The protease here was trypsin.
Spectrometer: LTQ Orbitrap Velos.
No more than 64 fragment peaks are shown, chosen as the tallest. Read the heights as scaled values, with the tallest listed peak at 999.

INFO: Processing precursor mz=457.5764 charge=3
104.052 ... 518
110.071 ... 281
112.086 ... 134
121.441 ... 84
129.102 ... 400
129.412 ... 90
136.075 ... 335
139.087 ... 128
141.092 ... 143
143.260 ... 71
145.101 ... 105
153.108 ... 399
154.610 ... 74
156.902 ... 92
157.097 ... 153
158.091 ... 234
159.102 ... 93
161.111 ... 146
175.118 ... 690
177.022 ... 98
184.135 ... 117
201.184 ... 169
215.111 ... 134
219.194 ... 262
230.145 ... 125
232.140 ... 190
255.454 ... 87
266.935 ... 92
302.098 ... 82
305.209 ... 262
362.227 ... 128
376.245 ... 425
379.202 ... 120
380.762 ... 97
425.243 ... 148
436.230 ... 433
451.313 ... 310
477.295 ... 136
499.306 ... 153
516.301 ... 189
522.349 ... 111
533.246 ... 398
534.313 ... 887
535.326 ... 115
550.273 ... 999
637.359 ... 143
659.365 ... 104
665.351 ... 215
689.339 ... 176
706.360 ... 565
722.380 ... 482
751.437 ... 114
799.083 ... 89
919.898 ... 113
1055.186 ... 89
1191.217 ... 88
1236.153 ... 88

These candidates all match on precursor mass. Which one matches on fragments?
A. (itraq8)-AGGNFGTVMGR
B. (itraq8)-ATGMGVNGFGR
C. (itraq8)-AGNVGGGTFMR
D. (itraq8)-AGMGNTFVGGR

Candidate B. Matches among the b and y ions: 3 for A, 11 for B, 2 for C and 3 for D.

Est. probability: 99%
Fragment matches: 104.05 [imm. M], 112.09 [imm. R-NH3], 129.10 [int(GV-CO)], 157.10 [int(GV)], 158.09 [y1-NH3], 175.12 [y1], 215.11 [y2-NH3], 232.14 [y2], 305.21 [intact tag], 376.25 [b1], 379.20 [y3], 436.23 [y4], 477.30 [b2], 516.30 [b3-H2O], 533.25 [y5-NH3], 534.31 [b3], 550.27 [y5], 637.36 [a4], 665.35 [b4], 689.34 [y7-NH3], 706.36 [y7], 722.38 [b5]